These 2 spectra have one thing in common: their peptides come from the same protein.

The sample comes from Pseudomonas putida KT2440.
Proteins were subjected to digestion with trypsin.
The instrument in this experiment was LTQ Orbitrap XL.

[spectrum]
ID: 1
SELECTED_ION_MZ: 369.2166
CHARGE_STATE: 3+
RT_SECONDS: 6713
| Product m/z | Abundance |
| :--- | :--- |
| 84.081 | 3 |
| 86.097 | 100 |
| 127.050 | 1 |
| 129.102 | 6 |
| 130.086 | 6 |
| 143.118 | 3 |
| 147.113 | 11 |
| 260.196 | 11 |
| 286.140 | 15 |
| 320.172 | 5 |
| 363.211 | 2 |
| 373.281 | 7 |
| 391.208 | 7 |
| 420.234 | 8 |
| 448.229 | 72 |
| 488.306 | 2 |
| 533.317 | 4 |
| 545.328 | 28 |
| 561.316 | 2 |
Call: RYAGIGDIIK, probability 99%
Peak annotations: {"84.081": "imm(K-NH3)", "86.097": "imm(L/I)", "129.102": "y1-H2O", "130.086": "y1-NH3", "147.113": "y1", "260.196": "y2", "286.140": "internal-IGD", "320.172": "b2", "363.211": "parent-H2O(3+)", "373.281": "y3", "391.208": "b3", "420.234": "a4", "448.229": "b4", "488.306": "y4", "533.317": "a5", "545.328": "y5", "561.316": "b5"}

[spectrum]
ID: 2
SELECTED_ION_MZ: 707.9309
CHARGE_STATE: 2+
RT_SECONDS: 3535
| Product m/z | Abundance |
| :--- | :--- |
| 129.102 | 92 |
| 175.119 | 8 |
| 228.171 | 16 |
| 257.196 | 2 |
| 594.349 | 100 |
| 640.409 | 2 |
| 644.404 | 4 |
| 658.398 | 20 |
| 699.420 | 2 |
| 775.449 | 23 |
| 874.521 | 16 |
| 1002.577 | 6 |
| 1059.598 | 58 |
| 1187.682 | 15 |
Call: VKKGQVMTAVVVR, probability 99%
Peak annotations: {"175.119": "y1", "228.171": "b2", "257.196": "internal-KK", "594.349": "y11(2+)", "640.409": "b6", "644.404": "y6", "658.398": "y12(2+)", "699.420": "parent-NH3(2+)", "775.449": "y7", "874.521": "y8", "1002.577": "y9", "1059.598": "y10", "1187.682": "y11"}

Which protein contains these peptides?
Large ribosomal subunit protein uL14 (rplN, Q88QM5).

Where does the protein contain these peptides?
RYAGIGDIIK (31-40), VKKGQVMTAVVVR (52-64).

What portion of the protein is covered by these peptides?
Residues covered: 23; residues in the protein: 122; coverage: 19%.